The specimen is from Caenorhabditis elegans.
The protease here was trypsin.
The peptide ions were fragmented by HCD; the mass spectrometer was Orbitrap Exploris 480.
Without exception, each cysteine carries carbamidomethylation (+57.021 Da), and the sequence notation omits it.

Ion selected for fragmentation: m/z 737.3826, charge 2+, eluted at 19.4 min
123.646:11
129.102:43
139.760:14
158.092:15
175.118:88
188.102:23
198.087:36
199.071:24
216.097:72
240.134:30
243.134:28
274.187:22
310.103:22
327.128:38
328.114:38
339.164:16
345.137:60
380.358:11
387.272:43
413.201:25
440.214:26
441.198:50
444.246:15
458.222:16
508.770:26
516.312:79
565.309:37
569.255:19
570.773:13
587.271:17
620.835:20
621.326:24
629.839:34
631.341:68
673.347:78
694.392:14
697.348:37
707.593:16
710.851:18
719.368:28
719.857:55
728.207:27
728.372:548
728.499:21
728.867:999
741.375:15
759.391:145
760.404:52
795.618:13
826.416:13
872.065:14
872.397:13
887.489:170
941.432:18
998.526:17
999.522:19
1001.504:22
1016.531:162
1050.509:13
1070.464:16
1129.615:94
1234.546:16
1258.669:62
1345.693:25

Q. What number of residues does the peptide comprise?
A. Number of residues: 12.

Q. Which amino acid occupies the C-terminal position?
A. The residue is arginine (R).

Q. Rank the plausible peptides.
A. QSELEKQDEIVR (99%)

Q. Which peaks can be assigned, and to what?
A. 158.092 y1-NH3, 175.118 y1, 188.102 a2, 198.087 b2-H2O, 199.071 b2-NH3, 216.097 b2, 243.134 internal EL, 274.187 y2, 327.128 b3-H2O, 328.114 b3-NH3, 345.137 b3, 387.272 y3, 413.201 b7-H2O^2+, 440.214 b4-H2O, 441.198 b4-NH3, 444.246 y7^2+, 458.222 b4, 508.770 y8^2+, 516.312 y4, 565.309 y9^2+, 569.255 b5-H2O, 587.271 b5, 620.835 y10-H2O^2+, 621.326 y10-NH3^2+, 629.839 y10^2+, 631.341 y5, 673.347 y11^2+, 697.348 b6-H2O, 728.372 prec-H2O^2+, 728.867 prec-NH3^2+, 741.375 y6-H2O, 759.391 y6, 887.489 y7, 941.432 b8-NH3, 998.526 y8-H2O, 999.522 y8-NH3, 1016.531 y8, 1070.464 b9-NH3, 1129.615 y9, 1258.669 y10, 1345.693 y11